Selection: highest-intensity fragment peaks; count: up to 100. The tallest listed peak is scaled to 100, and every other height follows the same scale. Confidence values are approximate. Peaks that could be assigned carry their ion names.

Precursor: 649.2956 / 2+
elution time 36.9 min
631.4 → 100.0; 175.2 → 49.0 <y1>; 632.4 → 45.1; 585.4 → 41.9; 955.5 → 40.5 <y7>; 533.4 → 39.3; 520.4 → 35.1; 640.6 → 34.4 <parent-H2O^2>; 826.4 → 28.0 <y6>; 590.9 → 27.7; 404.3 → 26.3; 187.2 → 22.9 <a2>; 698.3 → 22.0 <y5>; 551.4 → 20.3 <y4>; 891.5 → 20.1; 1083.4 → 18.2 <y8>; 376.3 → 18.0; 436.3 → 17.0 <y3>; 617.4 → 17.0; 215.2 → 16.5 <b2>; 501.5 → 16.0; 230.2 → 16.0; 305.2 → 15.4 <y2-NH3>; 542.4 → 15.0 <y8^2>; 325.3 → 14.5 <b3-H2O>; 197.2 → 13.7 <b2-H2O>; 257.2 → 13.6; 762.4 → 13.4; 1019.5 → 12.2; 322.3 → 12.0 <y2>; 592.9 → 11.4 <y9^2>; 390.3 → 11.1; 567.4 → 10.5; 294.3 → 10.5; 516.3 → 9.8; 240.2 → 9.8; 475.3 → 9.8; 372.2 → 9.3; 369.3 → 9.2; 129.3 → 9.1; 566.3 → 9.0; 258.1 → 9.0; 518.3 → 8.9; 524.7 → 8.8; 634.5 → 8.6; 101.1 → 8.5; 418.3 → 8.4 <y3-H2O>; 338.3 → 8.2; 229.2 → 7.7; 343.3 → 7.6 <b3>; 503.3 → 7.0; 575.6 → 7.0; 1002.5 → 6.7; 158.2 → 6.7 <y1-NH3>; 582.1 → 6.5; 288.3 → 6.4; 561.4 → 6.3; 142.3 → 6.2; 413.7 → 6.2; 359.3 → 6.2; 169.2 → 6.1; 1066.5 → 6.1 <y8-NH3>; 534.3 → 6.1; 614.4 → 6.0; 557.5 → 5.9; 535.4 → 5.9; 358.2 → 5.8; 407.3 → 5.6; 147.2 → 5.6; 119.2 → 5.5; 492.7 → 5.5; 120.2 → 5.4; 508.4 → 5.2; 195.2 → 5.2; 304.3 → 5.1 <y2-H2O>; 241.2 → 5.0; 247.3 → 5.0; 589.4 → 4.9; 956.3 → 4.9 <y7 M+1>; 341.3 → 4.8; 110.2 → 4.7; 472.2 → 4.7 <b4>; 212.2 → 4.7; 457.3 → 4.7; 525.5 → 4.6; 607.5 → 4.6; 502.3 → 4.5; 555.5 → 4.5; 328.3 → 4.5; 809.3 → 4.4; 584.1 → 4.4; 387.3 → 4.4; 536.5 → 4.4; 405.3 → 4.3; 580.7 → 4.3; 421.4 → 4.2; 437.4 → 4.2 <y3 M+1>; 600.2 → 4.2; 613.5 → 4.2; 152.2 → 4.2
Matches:
- LTQEQM[+15.9949]DNFR, 99%
Modified residues: oxidation on M6
Molecular formula: C53H84N16O20S
Matched intensity: 32%

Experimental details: The sample originates from Salmonella phage SPN3US. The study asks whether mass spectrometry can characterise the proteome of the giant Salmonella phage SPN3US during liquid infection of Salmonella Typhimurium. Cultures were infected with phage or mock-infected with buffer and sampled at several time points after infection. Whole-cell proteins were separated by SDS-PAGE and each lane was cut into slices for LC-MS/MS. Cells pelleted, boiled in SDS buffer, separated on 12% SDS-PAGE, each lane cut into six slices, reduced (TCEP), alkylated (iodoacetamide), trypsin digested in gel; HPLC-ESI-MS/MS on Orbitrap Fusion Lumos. Conditions of this sample: material: cells; medium: M9CA medium with glucose. Proteins were digested with trypsin. The instrument in this experiment was Orbitrap Fusion Lumos. Fragments were measured at unit resolution, so match them within 0.5 m/z.